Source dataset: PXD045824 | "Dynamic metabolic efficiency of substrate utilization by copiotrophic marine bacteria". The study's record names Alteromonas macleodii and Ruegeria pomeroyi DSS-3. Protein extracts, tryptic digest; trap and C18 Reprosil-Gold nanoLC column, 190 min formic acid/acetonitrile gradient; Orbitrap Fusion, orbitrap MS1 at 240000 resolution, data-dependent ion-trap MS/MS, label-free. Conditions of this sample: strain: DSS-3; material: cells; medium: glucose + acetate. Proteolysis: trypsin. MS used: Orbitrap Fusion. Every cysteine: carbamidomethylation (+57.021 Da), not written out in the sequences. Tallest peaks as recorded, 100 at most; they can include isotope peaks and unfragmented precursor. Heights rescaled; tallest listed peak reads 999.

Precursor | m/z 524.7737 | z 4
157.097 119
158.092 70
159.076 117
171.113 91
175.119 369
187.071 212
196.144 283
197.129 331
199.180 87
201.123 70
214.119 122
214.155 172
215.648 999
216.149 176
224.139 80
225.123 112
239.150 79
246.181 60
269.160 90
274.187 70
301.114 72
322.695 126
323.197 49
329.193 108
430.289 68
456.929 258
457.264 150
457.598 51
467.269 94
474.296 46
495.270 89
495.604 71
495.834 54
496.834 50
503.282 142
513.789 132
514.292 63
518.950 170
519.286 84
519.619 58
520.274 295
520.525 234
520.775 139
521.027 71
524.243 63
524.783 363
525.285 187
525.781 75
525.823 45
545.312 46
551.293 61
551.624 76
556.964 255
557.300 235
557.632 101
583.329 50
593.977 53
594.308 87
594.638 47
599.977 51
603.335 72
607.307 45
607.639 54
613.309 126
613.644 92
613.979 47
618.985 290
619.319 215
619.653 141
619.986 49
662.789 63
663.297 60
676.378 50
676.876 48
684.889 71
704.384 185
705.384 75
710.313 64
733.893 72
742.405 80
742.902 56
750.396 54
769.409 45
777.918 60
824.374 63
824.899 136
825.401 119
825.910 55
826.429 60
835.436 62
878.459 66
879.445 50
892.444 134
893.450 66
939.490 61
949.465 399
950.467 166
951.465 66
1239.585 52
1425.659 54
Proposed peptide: QLGENADSVRPGVEVDVRR (0.90)
PTMs: none
Chemical formula: C86H146N30O31
Calculated mass: 2095.0770 Da
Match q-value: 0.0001
From protein: Aldehyde dehydrogenase family protein (SPO3191, Q5LNL2)
Organism: Ruegeria pomeroyi
Order taken from the database: Q1-L2, S8-R10, P11-E14, V17-R18
Fragment annotation:
| m/z | ion |
|---|---|
| 158.092 | y1-NH3 |
| 159.076 | internal-GE-CO |
| 171.113 | internal-LG |
| 175.119 | y1 |
| 187.071 | internal-GE |
| 214.155 | a2 |
| 215.648 | y3 2+ |
| 216.149 | y3 2+ 13C |
| 224.139 | b2-H2O |
| 225.123 | b2-NH3 |
| 301.114 | internal-GEN |
| 322.695 | y5 2+ |
| 323.197 | y5 2+ 13C |
| 430.289 | y3 |
| 456.929 | y12 3+ |
| 457.264 | y12 3+ 13C |
| 457.598 | y12 3+ 13C2 |
| 495.270 | y13 3+ |
| 495.604 | y13 3+ 13C |
| 513.789 | y9 2+ |
| 514.292 | y9 2+ 13C |
| 518.950 | y14 3+ |
| 519.286 | y14 3+ 13C |
| 519.619 | y14 3+ 13C2 |
| 520.274 | precursor-H2O 4+ |
| 520.525 | precursor-NH3 4+ |
| 520.775 | precursor-NH3 4+ 13C |
| 521.027 | precursor-NH3 4+ 13C2 |
| 545.312 | y4 |
| 556.964 | y15 3+ |
| 557.300 | y15 3+ 13C |
| 557.632 | y15 3+ 13C2 |
| 583.329 | y10-NH3 2+ |
| 599.977 | y16 3+ |
| 618.985 | y17 3+ |
| 619.319 | y17 3+ 13C |
| 619.653 | y17 3+ 13C2 |
| 619.986 | y17 3+ 13C3 |
| 676.378 | y12-NH3 2+ |
| 676.876 | y12-NH3 2+ 13C |
| 684.889 | y12 2+ |
| 710.313 | b7-H2O |
| 733.893 | y13-NH3 2+ |
| 742.405 | y13 2+ |
| 742.902 | y13 2+ 13C |
| 769.409 | y14-NH3 2+ |
| 777.918 | y14 2+ |
| 824.899 | b16-H2O 2+ |
| 825.401 | b16-H2O 2+ 13C |
| 825.910 | b16-H2O 2+ 13C2 |
| 826.429 | y15-NH3 2+ |
Probable second peptide in the scan: VGGMTEVEVK (2+, m/z 524.77): b2 157.097, b3 214.119, y2 246.181, y4 474.296, y5 603.335, y6 704.384, y8 892.444, y9 949.465